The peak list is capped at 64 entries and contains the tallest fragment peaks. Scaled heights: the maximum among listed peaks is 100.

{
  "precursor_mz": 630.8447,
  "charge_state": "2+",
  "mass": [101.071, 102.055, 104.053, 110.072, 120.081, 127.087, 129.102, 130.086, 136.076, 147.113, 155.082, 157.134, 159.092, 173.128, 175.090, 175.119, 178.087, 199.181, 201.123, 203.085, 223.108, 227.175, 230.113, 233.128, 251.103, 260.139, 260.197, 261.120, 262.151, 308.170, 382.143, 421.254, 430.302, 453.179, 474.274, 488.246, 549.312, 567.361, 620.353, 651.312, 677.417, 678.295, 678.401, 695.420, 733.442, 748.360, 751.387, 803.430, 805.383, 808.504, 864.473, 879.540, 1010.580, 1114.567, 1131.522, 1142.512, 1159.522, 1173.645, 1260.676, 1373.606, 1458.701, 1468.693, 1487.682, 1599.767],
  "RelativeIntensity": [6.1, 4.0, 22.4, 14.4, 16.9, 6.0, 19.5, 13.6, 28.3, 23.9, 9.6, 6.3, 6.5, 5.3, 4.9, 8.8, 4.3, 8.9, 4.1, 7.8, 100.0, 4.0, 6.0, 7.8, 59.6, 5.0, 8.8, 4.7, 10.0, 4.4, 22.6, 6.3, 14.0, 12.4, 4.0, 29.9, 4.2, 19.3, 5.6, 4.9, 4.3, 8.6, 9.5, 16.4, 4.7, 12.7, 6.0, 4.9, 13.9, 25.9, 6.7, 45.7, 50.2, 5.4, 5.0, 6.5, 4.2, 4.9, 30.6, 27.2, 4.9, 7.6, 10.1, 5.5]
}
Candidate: SYMAIQHGLIK - near certain, 99%
Elemental formula: C57H93N15O15S
Monoisotopic mass: 1259.6696 Da
Precursor error: +4.1 ppm
Matched intensity: 66%
Bonds covered: 9 of 10
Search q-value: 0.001
Fragment assignments: 147.113 = y1, 260.197 = y2, 430.302 = y4, 567.361 = y5, 695.420 = y6, 808.504 = y7, 879.540 = y8, 1010.580 = y9, 1173.645 = y10, 251.103 = b2, 382.143 = b3, 453.179 = b4, 1114.567 = b10, 129.102 = y1-H2O, 130.086 = y1-NH3, 223.108 = a2, 1260.676 = prec, 175.090 = int MA-CO, 199.181 = int LI-CO, 203.085 = int MA, 227.175 = int LI, 308.170 = int HGL, 421.254 = int HGLI, 101.071 = immonium Q, 104.053 = immonium M, 110.072 = immonium H, 136.076 = immonium Y

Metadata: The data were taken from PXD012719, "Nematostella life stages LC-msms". Source species: Nematostella vectensis. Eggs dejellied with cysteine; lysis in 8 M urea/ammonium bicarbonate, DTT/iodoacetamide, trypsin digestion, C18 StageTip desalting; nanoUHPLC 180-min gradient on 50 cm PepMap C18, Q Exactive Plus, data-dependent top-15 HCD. The protein sample was treated with trypsin for digestion. Where isotope peaks gave a fragment's charge, it was converted to its singly charged m/z.